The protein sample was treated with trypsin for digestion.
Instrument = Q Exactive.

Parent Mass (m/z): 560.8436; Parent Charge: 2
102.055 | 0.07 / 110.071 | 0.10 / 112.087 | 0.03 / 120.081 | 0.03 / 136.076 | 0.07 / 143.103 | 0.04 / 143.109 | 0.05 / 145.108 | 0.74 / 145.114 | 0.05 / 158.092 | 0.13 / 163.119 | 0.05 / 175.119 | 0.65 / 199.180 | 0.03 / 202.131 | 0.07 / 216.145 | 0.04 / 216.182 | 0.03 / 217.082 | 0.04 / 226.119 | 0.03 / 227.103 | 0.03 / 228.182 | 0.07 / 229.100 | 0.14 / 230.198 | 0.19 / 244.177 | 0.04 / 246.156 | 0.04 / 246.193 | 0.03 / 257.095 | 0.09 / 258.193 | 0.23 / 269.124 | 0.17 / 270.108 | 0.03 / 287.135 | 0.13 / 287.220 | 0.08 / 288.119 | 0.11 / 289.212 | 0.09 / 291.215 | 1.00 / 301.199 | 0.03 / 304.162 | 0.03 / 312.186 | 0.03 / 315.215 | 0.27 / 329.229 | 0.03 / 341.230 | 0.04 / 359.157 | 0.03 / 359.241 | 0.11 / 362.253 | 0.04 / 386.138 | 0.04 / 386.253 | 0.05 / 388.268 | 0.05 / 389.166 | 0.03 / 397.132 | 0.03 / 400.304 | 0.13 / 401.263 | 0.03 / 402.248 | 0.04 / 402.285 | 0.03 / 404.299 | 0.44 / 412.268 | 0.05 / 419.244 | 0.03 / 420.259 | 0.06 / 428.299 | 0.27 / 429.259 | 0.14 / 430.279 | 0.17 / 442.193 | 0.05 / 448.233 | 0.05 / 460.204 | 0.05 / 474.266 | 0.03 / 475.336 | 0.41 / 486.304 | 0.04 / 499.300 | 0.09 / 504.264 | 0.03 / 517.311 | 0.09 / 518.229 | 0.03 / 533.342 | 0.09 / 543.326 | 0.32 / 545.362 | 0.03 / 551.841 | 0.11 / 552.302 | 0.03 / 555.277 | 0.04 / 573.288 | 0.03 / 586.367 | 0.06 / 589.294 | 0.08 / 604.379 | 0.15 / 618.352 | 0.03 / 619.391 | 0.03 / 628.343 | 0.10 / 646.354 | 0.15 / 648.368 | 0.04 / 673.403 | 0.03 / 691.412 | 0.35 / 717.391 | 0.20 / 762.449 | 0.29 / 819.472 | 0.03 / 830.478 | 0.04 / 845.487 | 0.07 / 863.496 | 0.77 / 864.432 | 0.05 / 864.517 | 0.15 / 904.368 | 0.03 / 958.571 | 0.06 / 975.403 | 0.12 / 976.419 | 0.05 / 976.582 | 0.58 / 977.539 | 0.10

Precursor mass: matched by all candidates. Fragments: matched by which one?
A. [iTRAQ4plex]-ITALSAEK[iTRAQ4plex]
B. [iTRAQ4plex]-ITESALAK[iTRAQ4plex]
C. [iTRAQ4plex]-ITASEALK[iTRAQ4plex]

C: [iTRAQ4plex]-ITASEALK[iTRAQ4plex]. Matches (b and y ions) = 9 for A, 9 for B and 14 for C.

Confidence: 99%
Annotation: 102.055 imm. E | 145.108 intact tag | 217.082 internal-SE | 230.198 a1+ | 258.193 b1+ | 270.108 internal-ASE-H2O | 288.119 internal-ASE | 291.215 y1+ | 341.230 b2-H2O+ | 359.157 internal-ASEA | 359.241 b2+ | 389.166 internal-TASE | 402.285 a3+ | 404.299 y2+ | 412.268 b3-H2O+ | 430.279 b3+ | 475.336 y3+ | 499.300 b4-H2O+ | 517.311 b4+ | 551.841 parent-H2O++ | 586.367 y4-H2O+ | 604.379 y4+ | 628.343 b5-H2O+ | 646.354 b5+ | 673.403 y5-H2O+ | 691.412 y5+ | 717.391 b6+ | 762.449 y6+ | 830.478 b7+ | 845.487 y7-H2O+ | 863.496 y7+